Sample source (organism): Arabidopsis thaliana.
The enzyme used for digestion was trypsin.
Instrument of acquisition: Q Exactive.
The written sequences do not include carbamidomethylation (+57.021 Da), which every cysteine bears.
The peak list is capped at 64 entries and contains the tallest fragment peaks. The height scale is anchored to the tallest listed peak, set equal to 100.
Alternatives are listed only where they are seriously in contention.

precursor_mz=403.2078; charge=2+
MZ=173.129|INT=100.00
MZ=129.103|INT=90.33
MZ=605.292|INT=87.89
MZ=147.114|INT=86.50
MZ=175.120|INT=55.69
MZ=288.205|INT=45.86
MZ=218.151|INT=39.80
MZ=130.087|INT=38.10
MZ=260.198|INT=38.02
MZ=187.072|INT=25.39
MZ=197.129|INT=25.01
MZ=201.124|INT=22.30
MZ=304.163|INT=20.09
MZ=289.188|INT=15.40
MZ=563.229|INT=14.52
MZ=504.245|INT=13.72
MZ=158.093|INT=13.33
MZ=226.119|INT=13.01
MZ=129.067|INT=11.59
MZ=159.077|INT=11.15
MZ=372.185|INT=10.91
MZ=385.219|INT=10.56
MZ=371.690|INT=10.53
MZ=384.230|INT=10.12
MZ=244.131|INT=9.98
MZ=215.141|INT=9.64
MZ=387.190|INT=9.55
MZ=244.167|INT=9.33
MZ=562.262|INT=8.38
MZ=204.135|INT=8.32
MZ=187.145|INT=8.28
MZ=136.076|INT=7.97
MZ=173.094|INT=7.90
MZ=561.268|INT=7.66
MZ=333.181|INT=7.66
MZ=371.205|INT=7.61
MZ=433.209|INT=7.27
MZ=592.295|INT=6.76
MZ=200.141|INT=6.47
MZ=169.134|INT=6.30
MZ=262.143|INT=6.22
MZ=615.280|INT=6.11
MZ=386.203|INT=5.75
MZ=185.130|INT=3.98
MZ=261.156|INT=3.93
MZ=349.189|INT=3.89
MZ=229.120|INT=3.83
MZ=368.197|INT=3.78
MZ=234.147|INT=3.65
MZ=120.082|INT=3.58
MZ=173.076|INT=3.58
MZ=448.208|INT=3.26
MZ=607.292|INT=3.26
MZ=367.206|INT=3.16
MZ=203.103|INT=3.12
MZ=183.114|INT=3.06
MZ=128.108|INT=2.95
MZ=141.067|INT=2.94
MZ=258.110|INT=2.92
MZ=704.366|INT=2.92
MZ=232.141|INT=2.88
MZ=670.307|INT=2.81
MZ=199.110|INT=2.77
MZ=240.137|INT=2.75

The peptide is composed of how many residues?
The peptide has 7 residues.

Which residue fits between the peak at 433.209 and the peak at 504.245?
A residue mass of 71.037, that of alanine (A), matches the observed gap of 71.036.

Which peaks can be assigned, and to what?
ion	m/z
y1-17	158.093
a2	173.129
y1	175.120
b2-18	183.114
b2	201.124
y2	304.163
y3	433.209
y4	504.245
y5	605.292
y6	704.366

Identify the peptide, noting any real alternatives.
TVTAEER
Reliability: 0.99

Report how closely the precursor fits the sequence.
The error is +4.1 ppm relative to the theoretical m/z of 403.2061.

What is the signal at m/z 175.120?
m/z: 175.120 | Ion: y1 | Description: the last residue (R), charge 1+

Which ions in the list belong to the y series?
y1, y2, y3, y4, y5 and y6.

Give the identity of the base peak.
That's a2 at m/z 173.129, in other words the first 2 residues (TV), charge 1+, minus CO.